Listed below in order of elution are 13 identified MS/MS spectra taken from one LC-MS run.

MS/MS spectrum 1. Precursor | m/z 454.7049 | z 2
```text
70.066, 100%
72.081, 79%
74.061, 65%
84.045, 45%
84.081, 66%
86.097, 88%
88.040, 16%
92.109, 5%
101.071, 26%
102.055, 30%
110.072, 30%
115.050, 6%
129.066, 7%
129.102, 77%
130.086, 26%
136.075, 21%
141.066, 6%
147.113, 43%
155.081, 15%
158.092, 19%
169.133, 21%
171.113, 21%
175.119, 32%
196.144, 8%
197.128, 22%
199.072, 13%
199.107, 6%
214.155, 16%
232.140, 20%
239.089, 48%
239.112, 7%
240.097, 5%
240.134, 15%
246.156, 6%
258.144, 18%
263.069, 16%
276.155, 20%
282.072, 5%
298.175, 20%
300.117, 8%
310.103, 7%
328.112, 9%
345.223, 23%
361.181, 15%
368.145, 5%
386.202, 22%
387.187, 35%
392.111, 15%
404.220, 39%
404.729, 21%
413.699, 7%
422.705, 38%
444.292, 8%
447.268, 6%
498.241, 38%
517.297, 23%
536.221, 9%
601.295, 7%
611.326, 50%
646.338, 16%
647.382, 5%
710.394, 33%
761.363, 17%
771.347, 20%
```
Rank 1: M[Oxidation]DEIQEK
P(correct): 0.99
Error: -0.5 ppm
Protein match: MRPS27 (MEDL_52576, A0A8S3UC83)
Peak annotations:
y_1	147.113
y_2	276.155
y_4	517.297
y_5	646.338
y_6	761.363
b_2	263.069
b_3	392.111
y_1-H2O	129.102
y_1-NH3	130.086
y_2-H2O	258.144
y_3-H2O	386.202
y_3-NH3	387.187
b_2-CH4SO	199.072
b_3-CH4SO	328.112
parent-CH4SO++	422.705
imm(E-H2O)	84.045
imm(K-NH3)	84.081
imm(L/I)	86.097
imm(D)	88.040
imm(Q)	101.071
imm(E)	102.055
Looks chimeric with: TPVLHEGR/2 at m/z 454.75, with y_1 175.119, b_2 199.107, y_2 232.140, b_3 298.175, y_3 361.181, y_4 498.241, y_5 611.326, y_6 710.394

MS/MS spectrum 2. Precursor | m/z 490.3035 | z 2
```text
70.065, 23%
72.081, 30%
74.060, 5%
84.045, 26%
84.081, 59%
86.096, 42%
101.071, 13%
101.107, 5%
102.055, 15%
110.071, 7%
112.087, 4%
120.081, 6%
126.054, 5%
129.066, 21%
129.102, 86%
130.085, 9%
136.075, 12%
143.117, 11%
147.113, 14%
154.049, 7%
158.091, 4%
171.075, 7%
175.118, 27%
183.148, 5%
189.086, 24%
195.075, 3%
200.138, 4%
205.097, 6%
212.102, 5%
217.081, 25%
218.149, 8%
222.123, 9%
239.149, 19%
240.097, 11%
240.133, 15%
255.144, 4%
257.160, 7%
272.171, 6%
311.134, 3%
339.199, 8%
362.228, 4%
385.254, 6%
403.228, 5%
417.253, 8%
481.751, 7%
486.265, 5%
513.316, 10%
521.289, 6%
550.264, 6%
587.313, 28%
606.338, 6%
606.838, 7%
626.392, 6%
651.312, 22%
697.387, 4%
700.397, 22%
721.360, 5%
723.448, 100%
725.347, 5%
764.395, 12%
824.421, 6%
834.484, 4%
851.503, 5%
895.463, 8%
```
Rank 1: KQPIQLPR
P(correct): 0.99
Error: -5.1 ppm
Peak annotations:
y_1	175.118
y_2	272.171
y_3	385.254
y_4	513.316
y_5	626.392
y_6	723.448
y_6++	362.228
y_7	851.503
b_2	257.160
y_1-NH3	158.091
y_2-NH3	255.144
y_7-NH3	834.484
b_2-H2O	239.149
b_2-NH3	240.133
a_1	101.107
internal-QPI	339.199
imm(P)	70.065
imm(Q-NH3)	84.045
imm(K-NH3)	84.081
imm(L/I)	86.096
imm(Q)	101.071
imm(R-NH3)	112.087

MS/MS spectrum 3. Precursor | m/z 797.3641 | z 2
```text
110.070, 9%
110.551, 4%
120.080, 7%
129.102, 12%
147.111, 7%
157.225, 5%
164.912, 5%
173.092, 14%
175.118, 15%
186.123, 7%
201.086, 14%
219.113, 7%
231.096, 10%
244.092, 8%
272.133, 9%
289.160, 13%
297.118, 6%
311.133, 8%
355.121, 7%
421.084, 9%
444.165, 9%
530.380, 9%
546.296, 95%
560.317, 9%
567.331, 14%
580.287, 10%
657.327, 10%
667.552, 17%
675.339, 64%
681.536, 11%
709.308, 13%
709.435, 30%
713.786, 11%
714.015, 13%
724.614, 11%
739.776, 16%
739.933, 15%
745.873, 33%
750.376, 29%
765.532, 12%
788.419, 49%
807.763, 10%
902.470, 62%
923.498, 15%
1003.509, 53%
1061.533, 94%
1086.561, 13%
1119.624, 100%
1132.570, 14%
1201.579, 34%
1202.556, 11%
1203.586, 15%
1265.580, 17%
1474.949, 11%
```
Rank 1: AEQDM[Oxidation]TNLEGTVNR
P(correct): 0.99
Error: +2.3 ppm
Protein match: Leucine-rich repeat flightless-interacting protein 2 (MEDL_53540, A0A8S3U5X9)
Peak annotations:
y_1	175.118
y_2	289.160
y_5	546.296
y_6	675.339
y_7	788.419
y_8	902.470
y_9	1003.509
y_11	1265.580
b_2	201.086
b_4	444.165
y_2-NH3	272.133
y_6-H2O	657.327
y_11-CH4SO	1201.579
b_3-H2O	311.133
a_2	173.092

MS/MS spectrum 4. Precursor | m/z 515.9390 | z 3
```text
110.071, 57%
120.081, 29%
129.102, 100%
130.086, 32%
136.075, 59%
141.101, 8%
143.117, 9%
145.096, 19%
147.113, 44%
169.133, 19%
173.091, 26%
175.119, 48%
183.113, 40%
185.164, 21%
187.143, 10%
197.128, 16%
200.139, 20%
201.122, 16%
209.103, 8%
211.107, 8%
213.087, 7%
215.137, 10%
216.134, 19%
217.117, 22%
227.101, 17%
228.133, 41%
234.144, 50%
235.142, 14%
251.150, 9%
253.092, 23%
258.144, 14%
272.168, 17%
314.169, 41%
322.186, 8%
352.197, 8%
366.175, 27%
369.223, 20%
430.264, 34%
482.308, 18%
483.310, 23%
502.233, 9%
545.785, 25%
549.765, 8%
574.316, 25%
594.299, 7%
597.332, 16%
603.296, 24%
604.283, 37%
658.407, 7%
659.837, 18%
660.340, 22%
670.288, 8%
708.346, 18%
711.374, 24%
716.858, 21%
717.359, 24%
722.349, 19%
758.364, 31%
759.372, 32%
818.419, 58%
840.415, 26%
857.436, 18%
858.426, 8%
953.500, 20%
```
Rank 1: LNLDHLEHGSPVSK
P(correct): 0.99
Error: +0.3 ppm
Protein match: Vacuolar protein sorting-associated protein 35 (MEDL_10912, A0A8S3QNE7)
Peak annotations:
y_1	147.113
y_2	234.144
y_4	430.264
y_6	574.316
y_7	711.374
y_8	840.415
y_9	953.500
y_10++	545.785
y_11++	603.296
y_12++	659.837
y_13++	716.858
b_2	228.133
y_1-H2O	129.102
y_1-NH3	130.086
y_2-H2O	216.134
y_2-NH3	217.117
y_13-NH3++	708.346
b_2-NH3	211.107
b_10-H2O++	549.765
a_2	200.139
internal-LDH	366.175
imm(H)	110.071
y_12++ 13C	660.340
y_13++ 13C	717.359

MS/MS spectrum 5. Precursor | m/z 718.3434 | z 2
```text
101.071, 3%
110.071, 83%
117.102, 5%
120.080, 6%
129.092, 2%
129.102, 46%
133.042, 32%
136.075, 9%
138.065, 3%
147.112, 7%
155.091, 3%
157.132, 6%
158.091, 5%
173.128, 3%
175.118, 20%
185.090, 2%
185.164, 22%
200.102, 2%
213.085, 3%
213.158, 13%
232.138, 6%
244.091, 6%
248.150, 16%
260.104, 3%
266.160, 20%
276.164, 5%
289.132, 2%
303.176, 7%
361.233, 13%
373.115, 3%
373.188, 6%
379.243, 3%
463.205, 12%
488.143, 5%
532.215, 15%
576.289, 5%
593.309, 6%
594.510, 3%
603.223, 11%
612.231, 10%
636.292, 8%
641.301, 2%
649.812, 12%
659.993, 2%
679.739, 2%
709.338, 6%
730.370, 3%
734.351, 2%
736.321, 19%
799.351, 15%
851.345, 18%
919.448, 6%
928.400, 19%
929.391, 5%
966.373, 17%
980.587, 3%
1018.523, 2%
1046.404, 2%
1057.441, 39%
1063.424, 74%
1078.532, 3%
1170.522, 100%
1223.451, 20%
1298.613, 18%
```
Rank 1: HKLEEYAQMMR
P(correct): 0.99
Error: -1.8 ppm
Protein match: UspA domain-containing protein (MEDL_14608, A0A8S3QYF4)
Peak annotations:
y_1	175.118
y_5	636.292
y_6	799.351
y_7	928.400
y_8	1057.441
y_9	1170.522
y_10	1298.613
y_10++	649.812
b_2	266.160
b_3	379.243
y_1-NH3	158.091
y_2-NH3	289.132
y_10-NH3++	641.301
b_2-H2O	248.150
b_3-H2O	361.233
parent-H2O++	709.338
internal-AQ	200.102
internal-QM	260.104
imm(Q)	101.071
imm(H)	110.071
imm(Y)	136.075

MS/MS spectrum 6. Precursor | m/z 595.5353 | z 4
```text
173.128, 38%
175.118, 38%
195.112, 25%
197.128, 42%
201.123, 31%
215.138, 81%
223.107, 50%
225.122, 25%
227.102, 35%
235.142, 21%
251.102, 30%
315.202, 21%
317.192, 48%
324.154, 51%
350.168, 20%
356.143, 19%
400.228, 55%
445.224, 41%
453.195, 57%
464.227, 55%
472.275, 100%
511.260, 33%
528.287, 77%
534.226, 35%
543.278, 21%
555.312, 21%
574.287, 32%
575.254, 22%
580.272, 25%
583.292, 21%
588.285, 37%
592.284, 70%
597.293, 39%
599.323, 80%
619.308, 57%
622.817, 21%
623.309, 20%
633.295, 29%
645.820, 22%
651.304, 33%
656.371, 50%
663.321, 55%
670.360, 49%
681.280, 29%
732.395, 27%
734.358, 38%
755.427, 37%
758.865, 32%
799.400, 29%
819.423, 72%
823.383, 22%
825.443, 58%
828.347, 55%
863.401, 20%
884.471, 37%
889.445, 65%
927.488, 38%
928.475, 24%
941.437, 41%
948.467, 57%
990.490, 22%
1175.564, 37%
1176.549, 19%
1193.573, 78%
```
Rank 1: ELGHDVKDEGLPPEEAAQM[Oxidation]AAR
P(correct): 0.90
Error: -2.2 ppm
Protein match: SLC8A (MEDL_51639, A0A8S3U1S0)
Peak annotations:
y_1	175.118
y_3	317.192
y_4	464.227
y_5	592.284
y_6	663.321
y_7	734.358
y_8	863.401
b_6	651.304
b_11	1193.573
b_11++	597.293
b_12++	645.820
b_14++	758.865
b_15++	823.383
y_4-CH4SO	400.228
y_5-CH4SO	528.287
y_5-NH3	575.254
y_6-CH4SO	599.323
y_7-CH4SO	670.360
y_8-CH4SO	799.400
b_2-H2O	225.122
b_5-H2O	534.226
b_6-H2O	633.295
b_11-H2O	1175.564
b_11-NH3	1176.549
b_11-H2O++	588.285
a_2	215.138
a_6	623.309
internal-PPE	324.154
internal-PEE	356.143
internal-PPEE	453.195
Looks chimeric with: ELESIM[Oxidation]PEVK/2 at m/z 595.80, with y_4 472.275, y_5 619.308, y_6 732.395, y_7 819.423, y_8 948.467

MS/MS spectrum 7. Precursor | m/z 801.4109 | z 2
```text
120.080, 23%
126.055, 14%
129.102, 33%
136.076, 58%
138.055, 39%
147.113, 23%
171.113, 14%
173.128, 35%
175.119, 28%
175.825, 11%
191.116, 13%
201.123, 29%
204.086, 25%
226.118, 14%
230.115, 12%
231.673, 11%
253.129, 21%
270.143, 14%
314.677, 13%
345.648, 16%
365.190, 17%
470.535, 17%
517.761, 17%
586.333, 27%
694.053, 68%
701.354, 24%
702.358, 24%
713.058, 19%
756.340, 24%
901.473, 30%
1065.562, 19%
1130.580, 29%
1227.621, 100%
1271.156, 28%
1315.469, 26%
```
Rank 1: SLSSPTQSIDINSPR
P(correct): 0.99
Error: +1.0 ppm
Protein match: SPAG9 (MEDL_18121, A0A8S3R9W6)
Peak annotations:
y_1	175.119
y_5	586.333
y_10	1130.580
y_11	1227.621
b_2	201.123
b_7	701.354
b_9	901.473
b_3-H2O	270.143
a_2	173.128

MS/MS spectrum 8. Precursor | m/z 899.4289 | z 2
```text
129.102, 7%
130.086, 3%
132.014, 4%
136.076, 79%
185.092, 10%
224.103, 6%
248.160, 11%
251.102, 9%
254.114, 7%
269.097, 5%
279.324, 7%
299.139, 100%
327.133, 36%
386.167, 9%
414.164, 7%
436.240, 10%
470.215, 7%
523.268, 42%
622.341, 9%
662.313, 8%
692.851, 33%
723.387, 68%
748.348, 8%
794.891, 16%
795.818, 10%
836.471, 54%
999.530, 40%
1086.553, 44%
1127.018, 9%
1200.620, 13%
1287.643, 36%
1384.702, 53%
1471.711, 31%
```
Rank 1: YYSPSNSYITVSTSTK
P(correct): 0.99
Error: -2.0 ppm
Protein match: CD109 (MEDL_2887, A0A8S3PUP2)
Peak annotations:
y_2	248.160
y_4	436.240
y_5	523.268
y_6	622.341
y_7	723.387
y_8	836.471
y_9	999.530
y_10	1086.553
y_11	1200.620
y_12	1287.643
y_13	1384.702
y_13++	692.851
y_14	1471.711
b_2	327.133
b_3	414.164
y_1-H2O	129.102
y_1-NH3	130.086
a_2	299.139
a_3	386.167
internal-SP	185.092
internal-YS	251.102
internal-PSNSYI	662.313
imm(Y)	136.076

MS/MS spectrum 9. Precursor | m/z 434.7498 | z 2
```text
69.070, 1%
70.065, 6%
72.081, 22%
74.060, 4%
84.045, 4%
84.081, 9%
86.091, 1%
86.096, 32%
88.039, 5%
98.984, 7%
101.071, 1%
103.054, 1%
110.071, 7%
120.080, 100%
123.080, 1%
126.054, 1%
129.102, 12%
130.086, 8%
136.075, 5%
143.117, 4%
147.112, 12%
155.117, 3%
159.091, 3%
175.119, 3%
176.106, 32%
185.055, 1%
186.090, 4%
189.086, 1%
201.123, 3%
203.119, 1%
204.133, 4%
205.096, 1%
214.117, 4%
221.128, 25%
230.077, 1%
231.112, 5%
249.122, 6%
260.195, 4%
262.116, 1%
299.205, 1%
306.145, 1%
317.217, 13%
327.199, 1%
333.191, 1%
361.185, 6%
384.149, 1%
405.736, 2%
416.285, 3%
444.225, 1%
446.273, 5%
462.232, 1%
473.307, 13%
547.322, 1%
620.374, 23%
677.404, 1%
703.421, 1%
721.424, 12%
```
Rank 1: FTFGVGIK
P(correct): 0.99
Error: -0.5 ppm
Protein match: GPR158/179 extracellular domain-containing protein (MEDL_55765, A0A8S3UBG0)
Peak annotations:
y_1	147.112
y_2	260.195
y_3	317.217
y_4	416.285
y_5	473.307
y_6	620.374
y_7	721.424
b_2	249.122
y_1-H2O	129.102
y_1-NH3	130.086
y_3-H2O	299.205
b_2-H2O	231.112
a_2	221.128
internal-FG	205.096
internal-GVG	214.117
internal-TFG	306.145
internal-GVGI	327.199
internal-FGVG	361.185
imm(V)	72.081
imm(T)	74.060
imm(K-NH3)	84.081
imm(L/I)	86.096
imm(F)	120.080

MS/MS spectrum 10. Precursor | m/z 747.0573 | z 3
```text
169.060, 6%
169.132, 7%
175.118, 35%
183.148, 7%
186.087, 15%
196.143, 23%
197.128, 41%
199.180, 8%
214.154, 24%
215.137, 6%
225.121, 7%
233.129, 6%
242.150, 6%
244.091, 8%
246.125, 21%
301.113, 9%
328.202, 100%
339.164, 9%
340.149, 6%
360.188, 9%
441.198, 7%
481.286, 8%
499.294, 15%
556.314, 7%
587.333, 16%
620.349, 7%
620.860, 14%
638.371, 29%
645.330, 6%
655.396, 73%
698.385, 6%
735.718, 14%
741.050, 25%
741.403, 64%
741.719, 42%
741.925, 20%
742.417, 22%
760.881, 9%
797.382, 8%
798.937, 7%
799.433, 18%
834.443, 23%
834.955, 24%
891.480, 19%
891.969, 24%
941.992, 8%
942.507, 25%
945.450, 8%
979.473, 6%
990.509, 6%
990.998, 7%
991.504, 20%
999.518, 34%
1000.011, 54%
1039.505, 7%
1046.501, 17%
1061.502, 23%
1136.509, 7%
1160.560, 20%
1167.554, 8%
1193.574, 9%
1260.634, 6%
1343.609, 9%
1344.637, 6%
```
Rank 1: QLDTNADLEKIEVDPINRR
P(correct): 0.90
Error: -4.6 ppm
Peak annotations:
y_1	175.118
y_5	655.396
y_5++	328.202
y_9++	556.314
y_13++	798.937
y_14++	834.443
y_15++	891.480
y_16++	941.992
y_17++	999.518
b_2	242.150
y_5-NH3	638.371
y_17-H2O++	990.509
y_17-NH3++	990.998
b_2-NH3	225.121
b_3-H2O	339.164
b_3-NH3	340.149
b_4-NH3	441.198
a_2	214.154
parent-H2O+++	741.050
internal-NAD	301.113
internal-PINR	481.286
y_17++ 13C	1000.011

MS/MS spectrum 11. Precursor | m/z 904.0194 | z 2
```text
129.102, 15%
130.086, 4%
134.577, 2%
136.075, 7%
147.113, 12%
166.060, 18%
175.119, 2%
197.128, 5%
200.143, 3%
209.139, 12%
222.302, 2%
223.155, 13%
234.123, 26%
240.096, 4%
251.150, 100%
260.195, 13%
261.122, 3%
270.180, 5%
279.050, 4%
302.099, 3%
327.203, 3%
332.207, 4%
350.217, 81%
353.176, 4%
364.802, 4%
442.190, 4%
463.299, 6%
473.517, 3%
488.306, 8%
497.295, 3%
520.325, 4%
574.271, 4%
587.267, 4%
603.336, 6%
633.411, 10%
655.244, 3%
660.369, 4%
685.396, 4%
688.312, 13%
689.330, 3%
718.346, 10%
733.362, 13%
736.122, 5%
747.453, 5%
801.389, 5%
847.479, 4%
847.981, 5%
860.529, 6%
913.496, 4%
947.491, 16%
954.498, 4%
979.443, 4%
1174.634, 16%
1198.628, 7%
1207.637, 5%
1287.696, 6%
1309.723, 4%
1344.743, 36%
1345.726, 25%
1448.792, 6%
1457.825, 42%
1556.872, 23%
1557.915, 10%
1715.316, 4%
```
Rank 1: LHVLGLNITKDDEVLK
P(correct): 0.99
Error: -0.5 ppm
Peak annotations:
y_1	147.113
y_2	260.195
y_4	488.306
y_5	603.336
y_8	947.491
y_10	1174.634
y_11	1287.696
y_12	1344.743
y_13	1457.825
y_14	1556.872
y_15++	847.479
b_2	251.150
b_3	350.217
b_4	463.299
b_5	520.325
b_6	633.411
b_7	747.453
b_8	860.529
b_12++	660.369
b_13	1448.792
y_1-H2O	129.102
y_1-NH3	130.086
b_3-H2O	332.207
a_2	223.155
internal-VLG	270.180
y_15++ 13C	847.981

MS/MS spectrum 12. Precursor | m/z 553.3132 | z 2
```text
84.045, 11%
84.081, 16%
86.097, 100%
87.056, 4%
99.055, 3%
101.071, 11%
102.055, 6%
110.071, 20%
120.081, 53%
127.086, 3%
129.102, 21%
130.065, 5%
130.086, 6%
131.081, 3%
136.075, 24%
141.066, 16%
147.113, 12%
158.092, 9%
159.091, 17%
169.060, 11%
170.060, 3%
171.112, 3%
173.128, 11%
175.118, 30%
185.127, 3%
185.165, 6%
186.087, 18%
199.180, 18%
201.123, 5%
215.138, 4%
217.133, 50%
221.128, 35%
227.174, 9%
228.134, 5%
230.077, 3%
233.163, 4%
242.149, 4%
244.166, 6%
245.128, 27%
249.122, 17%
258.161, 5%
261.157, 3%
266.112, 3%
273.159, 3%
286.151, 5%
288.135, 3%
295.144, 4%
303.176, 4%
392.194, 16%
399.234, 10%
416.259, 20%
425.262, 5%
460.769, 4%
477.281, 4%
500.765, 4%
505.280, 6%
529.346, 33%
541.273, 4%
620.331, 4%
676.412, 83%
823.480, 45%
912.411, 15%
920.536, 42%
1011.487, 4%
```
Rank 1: ANPFFILQR
P(correct): 0.99
Error: +3.5 ppm
Peak annotations:
y_1	175.118
y_2	303.176
y_3	416.259
y_4	529.346
y_5	676.412
y_6	823.480
y_7	920.536
y_7++	460.769
b_2	186.087
y_2-NH3	286.151
y_3-NH3	399.234
b_2-NH3	169.060
b_3-NH3	266.112
a_2	158.092
internal-IL-CO	199.180
internal-PF-CO	217.133
internal-IL	227.174
internal-FI-CO	233.163
internal-LQ	242.149
internal-PF	245.128
internal-FI	261.157
internal-FF	295.144
internal-PFF	392.194
internal-PFFI	505.280
imm(Q-NH3)	84.045
imm(L/I)	86.097
imm(N)	87.056
imm(Q)	101.071
imm(F)	120.081

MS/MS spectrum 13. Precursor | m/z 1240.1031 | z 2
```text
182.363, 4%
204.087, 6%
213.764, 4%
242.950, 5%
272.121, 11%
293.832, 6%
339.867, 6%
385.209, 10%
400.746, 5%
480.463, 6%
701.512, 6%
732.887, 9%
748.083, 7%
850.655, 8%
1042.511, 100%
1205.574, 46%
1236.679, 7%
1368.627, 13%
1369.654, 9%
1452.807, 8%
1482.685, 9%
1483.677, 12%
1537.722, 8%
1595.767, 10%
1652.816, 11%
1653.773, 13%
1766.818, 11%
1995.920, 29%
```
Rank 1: GDVLVTQNGLNYYPGENVEIER
P(correct): 0.90
Error: -4.4 ppm
Protein match: RP-L27 (MEDL_9869, A0A8S3QHF5)
Peak annotations:
y_9	1042.511
y_10	1205.574
y_11	1368.627
y_12	1482.685
y_13	1595.767
y_14	1652.816
y_15	1766.818
y_17	1995.920
b_3	272.121
b_4	385.209
y_12 13C	1483.677

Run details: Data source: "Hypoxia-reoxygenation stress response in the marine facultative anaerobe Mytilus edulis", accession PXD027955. The sample was obtained from Mytilus edulis. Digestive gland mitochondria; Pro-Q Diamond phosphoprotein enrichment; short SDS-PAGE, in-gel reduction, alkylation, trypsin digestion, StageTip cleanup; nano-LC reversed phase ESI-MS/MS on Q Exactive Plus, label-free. Recorded for this sample: material: digestive gland mitochondria; extract: phosphoprotein enrichment; treatment: normoxic control. The proteins were cleaved with trypsin.